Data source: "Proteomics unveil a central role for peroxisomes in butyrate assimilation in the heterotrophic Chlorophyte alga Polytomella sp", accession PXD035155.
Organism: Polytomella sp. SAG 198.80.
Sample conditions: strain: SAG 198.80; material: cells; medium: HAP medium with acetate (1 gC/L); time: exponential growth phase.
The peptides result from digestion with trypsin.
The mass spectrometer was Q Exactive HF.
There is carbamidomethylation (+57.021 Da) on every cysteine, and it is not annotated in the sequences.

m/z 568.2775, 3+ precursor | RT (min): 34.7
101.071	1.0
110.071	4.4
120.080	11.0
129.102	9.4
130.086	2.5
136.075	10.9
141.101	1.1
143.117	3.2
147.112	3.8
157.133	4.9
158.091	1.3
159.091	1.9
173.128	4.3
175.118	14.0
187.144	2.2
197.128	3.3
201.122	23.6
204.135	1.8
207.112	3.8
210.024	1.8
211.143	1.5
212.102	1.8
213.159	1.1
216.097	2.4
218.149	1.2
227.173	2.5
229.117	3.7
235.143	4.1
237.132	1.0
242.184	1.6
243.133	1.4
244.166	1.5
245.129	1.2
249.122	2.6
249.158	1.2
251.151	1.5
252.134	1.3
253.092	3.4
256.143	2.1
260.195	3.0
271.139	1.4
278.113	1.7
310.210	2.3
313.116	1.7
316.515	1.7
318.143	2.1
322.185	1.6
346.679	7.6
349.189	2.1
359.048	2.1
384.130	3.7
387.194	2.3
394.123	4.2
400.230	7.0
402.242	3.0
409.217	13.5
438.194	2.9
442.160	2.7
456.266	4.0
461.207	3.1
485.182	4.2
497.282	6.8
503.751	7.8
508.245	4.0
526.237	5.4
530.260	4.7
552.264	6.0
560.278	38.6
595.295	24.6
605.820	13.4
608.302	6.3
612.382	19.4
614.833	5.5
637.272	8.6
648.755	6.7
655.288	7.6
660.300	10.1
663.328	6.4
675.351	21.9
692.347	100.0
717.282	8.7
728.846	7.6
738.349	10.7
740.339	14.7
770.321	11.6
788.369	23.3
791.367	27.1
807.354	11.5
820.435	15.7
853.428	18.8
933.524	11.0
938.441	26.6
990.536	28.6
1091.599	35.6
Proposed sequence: DIMDHTGIKPWFSR
Estimated probability: 99%
Mods: none | Monoisotopic mass: 1701.8297 Da | Error: -11.2 ppm | Bond coverage: 10 of 13 | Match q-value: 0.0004 | Neutral mass: 1701.811 Da | Order not fixed by the main ion series: D1-I2, M3-D4, F12-S13
Identified fragments:
y5	692.35
y9	1091.60
y8	990.54
y4	595.30
a2	201.12
y6	820.44
y1	175.12
y3	409.22
y10-H2O++	605.82
b7	770.32
y7	933.52
immonium F	120.08
y12-H2O++	728.85
y5++	346.68
y11-H2O++	663.33
y10++	614.83
immonium H	110.07
internal MDHT	485.18
b2	229.12
internal MDH	384.13
internal DH	253.09
immonium W	159.09
internal IK	242.18
y1-NH3	158.09
internal IM	245.13